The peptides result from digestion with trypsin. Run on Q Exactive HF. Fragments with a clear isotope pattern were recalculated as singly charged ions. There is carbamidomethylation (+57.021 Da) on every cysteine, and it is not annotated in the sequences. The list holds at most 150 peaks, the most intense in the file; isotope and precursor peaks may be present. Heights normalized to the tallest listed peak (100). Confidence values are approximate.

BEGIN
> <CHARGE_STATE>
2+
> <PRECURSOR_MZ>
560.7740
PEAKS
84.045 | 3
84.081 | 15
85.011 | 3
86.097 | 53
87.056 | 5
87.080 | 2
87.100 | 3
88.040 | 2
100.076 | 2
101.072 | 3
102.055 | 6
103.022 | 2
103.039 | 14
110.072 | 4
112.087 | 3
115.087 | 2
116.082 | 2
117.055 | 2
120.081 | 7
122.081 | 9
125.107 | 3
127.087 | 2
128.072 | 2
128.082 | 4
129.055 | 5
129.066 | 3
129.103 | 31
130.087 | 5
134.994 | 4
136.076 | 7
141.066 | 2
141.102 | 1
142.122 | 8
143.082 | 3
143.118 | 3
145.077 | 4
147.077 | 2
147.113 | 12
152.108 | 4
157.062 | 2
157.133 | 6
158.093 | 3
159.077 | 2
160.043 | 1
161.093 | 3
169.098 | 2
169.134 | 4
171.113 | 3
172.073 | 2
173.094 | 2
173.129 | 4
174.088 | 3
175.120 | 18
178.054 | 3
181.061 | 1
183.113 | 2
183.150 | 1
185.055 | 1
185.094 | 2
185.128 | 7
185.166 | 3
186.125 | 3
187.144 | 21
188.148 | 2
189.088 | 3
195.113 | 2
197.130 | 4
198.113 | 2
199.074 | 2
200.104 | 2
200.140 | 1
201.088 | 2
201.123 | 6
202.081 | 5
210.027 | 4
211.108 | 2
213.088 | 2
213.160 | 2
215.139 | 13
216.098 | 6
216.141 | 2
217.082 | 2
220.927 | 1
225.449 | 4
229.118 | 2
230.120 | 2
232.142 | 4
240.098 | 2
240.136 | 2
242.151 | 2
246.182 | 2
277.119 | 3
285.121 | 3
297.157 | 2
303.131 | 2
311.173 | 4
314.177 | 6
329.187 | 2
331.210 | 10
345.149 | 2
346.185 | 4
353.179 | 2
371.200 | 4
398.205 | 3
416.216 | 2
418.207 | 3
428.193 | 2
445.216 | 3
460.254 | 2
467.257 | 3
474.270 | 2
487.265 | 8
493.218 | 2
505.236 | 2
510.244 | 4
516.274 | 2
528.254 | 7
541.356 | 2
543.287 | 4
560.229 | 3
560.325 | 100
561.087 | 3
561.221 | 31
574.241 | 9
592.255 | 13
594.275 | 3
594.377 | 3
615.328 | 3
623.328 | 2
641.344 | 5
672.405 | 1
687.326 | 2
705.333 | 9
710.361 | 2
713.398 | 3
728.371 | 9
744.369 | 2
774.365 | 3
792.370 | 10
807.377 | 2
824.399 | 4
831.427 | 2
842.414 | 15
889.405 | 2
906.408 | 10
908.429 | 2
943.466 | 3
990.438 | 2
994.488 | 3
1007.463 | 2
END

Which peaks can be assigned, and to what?
84.045 → immonium E-18
86.097 → immonium L/I
87.056 → immonium N
87.100 → immonium L/I 13C
102.055 → immonium E
112.087 → immonium R-17
158.093 → y(1)-17
175.120 → y(1)
187.144 → a(2)
188.148 → a(2) 13C
197.130 → b(2)-18
202.081 → int. GGS
215.139 → b(2)
216.098 → int. TGG
216.141 → b(2) 13C
303.131 → int. TGGS
311.173 → b(4)-18
329.187 → b(4)
398.205 → b(5)-18
416.216 → b(5)
418.207 → y(3)
687.326 → y(5)-18
705.333 → y(5)
774.365 → y(6)-18
792.370 → y(6)
906.408 → y(8)
990.438 → y(9)-17
1007.463 → y(9)

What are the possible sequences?
ITGGSWTENR
Probability: 99%